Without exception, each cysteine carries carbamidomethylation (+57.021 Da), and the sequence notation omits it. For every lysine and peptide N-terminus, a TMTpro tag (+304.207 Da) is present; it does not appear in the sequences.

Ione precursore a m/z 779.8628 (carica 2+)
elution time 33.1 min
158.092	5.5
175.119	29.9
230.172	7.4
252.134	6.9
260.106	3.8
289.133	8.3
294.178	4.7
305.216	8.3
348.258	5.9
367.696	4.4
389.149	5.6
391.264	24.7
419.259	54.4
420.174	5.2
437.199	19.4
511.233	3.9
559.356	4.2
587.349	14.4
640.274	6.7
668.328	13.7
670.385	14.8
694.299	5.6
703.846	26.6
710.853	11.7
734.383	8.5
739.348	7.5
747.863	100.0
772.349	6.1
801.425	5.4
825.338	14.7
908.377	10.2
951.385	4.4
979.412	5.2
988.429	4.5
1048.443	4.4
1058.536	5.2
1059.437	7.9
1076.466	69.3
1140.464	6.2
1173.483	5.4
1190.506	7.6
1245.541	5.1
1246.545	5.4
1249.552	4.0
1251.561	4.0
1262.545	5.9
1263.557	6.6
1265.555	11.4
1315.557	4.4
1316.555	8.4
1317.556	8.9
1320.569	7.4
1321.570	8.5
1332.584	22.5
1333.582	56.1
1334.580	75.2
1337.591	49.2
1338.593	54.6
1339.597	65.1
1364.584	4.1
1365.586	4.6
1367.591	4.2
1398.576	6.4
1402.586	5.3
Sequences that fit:
- NPAM[Oxidation]MQEMMR - 99%
Elemental formula: C56[13C]7H108N16[15N]2O19S4 | Mass error: +0.9 ppm | Bond coverage: 6 of 9 | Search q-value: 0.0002 | Neutral mass: 1557.711 Da
Identified fragments: y1 175.119, y3 437.199, y5 694.299, y6 825.338, y9 1140.464, b1 419.259, b3 587.349, b4 734.383, y1-NH3 158.092, y2-NH3 289.133, y3-NH3 420.174, y7-CH4SO 908.377, y8-CH4SO 979.412, y9-CH4SO 1076.466, b4-CH4SO 670.385, b5-CH4SO 801.425, b9-NH3 1367.591, a1 391.264, a3 559.356, parent-CH4SO^2 747.863, internal MQE 389.149, tag ion 305.216

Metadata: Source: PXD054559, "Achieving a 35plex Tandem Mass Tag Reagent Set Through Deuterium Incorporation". organism=Homo sapiens. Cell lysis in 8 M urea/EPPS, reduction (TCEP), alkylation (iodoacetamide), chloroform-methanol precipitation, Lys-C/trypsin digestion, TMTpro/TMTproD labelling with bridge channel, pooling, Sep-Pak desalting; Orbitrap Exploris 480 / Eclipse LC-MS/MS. The proteins were cleaved with trypsin. The technique used to fragment the peptides was HCD.